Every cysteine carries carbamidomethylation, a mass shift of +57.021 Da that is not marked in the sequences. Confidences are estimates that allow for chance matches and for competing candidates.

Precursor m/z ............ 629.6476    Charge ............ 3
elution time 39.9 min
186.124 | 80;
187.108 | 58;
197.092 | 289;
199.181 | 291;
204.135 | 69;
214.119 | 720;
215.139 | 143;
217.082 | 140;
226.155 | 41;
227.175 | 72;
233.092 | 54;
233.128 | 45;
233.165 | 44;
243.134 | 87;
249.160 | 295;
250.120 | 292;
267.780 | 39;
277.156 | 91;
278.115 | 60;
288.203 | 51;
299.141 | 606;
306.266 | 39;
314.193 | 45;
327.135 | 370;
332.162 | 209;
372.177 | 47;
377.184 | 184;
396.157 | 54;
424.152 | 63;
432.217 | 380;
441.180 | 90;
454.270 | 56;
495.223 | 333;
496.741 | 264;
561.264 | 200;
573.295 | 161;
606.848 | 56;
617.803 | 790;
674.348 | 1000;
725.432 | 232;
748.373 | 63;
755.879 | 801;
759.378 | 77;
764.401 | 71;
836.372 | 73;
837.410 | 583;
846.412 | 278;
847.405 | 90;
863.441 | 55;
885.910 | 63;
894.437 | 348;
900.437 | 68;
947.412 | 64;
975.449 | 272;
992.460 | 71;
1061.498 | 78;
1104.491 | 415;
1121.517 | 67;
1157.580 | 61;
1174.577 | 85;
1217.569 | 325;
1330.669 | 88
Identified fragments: a2 (186.12) | b2-NH3 (197.09) | internal IL-CO (199.18) | b2 (214.12) | internal LE-CO (215.14) | internal ES (217.08) | internal IL (227.18) | internal LE (243.13) | internal YI-CO (249.16) | internal NY-CO (250.12) | internal YI (277.16) | internal NY (278.12) | internal YY-CO (299.14) | y2-NH3 (314.19) | internal YY (327.14) | internal LEE (372.18) | b3 (377.18) | y6^2 (432.22) | internal NYY (441.18) | y7^2 (496.74) | y8^2 (561.26) | y4-NH3 (573.30) | y9^2 (617.80) | y10^2 (674.35) | y11^2 (755.88) | y5-NH3 (759.38) | y12^2 (837.41) | y6-NH3 (846.41) | y6 (863.44) | y13-NH3^2 (885.91) | y13^2 (894.44) | y7-NH3 (975.45) | y8-NH3 (1104.49) | y8 (1121.52) | y9-NH3 (1217.57) | y10-NH3 (1330.67)
Interpretation: VNYYILEESWCVRR, 99%
Molecular formula: C85H127N23O24S
Theoretical neutral mass: 1885.9145 Da
Backbone bonds with an ion: 8 of 13
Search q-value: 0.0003
From protein: Protein C-mannosyl-transferase DPY19L1 (DPY19L1, Q2PZI1)
Organism: Homo sapiens
Measured neutral mass: 1885.921 Da

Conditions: The sample analysed here came from Homo sapiens. Digestion: trypsin. Note that the data were acquired on Q Exactive with HCD fragmentation.